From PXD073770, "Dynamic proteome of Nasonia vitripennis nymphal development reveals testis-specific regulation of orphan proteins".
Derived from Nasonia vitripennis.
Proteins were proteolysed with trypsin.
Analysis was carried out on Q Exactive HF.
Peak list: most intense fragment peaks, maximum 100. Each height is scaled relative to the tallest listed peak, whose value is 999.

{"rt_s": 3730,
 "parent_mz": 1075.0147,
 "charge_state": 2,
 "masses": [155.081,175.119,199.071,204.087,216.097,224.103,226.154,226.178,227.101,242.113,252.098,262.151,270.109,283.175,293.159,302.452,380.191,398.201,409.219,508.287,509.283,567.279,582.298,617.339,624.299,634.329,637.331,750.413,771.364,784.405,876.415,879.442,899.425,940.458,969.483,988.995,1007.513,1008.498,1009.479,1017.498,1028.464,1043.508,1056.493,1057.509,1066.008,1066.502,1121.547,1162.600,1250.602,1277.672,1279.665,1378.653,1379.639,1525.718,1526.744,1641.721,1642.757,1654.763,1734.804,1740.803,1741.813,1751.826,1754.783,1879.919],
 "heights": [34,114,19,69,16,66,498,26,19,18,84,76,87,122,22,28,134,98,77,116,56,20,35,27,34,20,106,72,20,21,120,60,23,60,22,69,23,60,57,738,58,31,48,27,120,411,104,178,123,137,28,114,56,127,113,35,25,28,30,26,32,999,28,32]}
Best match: DGPKPEFQENQEIEVFSR
Confidence in the match: near certain, 99%
Mods: none
Formula: C94H141N25O33
Theoretical neutral mass: 2148.0124 Da
Precursor mass error: +1.2 ppm
Intensity explained: 81%
Protein match: Agenet-like domain-containing protein (100121281, A0A7M7HC41)
Protein positions: 53-70
Protein's organism: Nasonia vitripennis
Precursor neutral mass: 2148.015 Da
Order not shown by the fragments: none
Explained peaks: int(GP) at 155.081, y1 at 175.119, int(PK) at 226.154, int(PE) at 227.101, a3 at 242.113, b3-H2O at 252.098, y2 at 262.151, b3 at 270.109, int(GPK) at 283.175, b4-H2O at 380.191, b4 at 398.201, y3 at 409.219, y4 at 508.287, b6 at 624.299, y5 at 637.331, y6 at 750.413, b7 at 771.364, y14^2 at 876.415, y7 at 879.442, b8 at 899.425, y15^2 at 940.458, y16^2 at 988.995, y8 at 1007.513, y17-H2O^2 at 1008.498, y17^2 at 1017.498, b9 at 1028.464, prec-H2O^2 at 1066.008, prec-NH3^2 at 1066.502, y9 at 1121.547, y10 at 1250.602, y11 at 1378.653, y12 at 1525.718, b14 at 1641.721, y13 at 1654.763, y14-NH3 at 1734.804, b15 at 1740.803, b15 13C at 1741.813, y14 at 1751.826, y15 at 1879.919